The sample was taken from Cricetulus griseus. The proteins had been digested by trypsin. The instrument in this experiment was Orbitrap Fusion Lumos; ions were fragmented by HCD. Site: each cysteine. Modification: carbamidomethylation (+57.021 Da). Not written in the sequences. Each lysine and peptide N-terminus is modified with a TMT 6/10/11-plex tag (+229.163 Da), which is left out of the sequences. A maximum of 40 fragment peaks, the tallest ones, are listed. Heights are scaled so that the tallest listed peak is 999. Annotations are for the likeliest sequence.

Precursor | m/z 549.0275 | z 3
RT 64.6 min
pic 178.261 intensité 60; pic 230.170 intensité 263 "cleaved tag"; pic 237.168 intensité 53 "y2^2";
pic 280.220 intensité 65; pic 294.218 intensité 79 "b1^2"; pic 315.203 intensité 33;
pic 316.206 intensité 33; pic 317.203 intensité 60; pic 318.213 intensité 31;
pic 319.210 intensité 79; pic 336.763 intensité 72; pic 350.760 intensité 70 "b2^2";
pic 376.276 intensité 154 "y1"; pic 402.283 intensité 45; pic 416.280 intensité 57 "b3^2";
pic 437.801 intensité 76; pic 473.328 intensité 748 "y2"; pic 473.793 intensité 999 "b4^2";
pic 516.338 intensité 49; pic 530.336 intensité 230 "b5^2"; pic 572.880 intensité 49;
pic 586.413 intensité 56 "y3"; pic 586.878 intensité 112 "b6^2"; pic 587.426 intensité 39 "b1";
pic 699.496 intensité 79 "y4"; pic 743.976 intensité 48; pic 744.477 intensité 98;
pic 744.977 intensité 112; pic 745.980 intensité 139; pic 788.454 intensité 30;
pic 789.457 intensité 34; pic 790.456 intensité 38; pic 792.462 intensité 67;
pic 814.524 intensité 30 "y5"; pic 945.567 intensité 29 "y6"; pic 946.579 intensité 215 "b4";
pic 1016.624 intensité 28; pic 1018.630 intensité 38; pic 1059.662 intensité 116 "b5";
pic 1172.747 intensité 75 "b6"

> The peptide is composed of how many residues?
Its length is 8 residues.

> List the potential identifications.
KLMDLLPK (confidence 99%)

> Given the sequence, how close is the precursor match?
Calculated m/z 549.0278 implies an error of -0.6 ppm.

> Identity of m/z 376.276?
Peak at m/z 376.276, assigned y1: the last residue (K), charge 1+.